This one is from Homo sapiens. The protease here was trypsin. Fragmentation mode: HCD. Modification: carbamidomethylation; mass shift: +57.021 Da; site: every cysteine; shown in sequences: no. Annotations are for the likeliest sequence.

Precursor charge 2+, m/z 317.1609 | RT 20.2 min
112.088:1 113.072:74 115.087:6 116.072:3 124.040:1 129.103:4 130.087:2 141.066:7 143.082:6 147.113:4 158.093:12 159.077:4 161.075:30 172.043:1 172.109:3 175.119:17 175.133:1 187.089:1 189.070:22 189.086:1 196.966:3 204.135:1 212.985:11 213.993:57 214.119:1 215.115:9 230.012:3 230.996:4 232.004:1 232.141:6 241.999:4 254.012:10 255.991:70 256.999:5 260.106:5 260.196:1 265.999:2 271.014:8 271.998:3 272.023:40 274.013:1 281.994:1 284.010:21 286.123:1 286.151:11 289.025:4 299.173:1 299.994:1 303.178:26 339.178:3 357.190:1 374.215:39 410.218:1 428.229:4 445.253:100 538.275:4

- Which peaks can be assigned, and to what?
  R-NH3 immonium: 112.088
int AA-CO: 115.087
int AA: 143.082
y1-NH3: 158.093
a2: 161.075
y1: 175.119
b2: 189.070
int AAA: 214.119
y2-NH3: 215.115
y2: 232.141
b3: 260.106
y3-NH3: 286.151
y3: 303.178
y4-NH3: 357.190
y4: 374.215
y5-NH3: 428.229
y5: 445.253

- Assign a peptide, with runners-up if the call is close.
  GMAAAGR, 95%

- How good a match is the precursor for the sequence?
  The theoretical m/z is 317.1605, which gives an error of +1.3 ppm.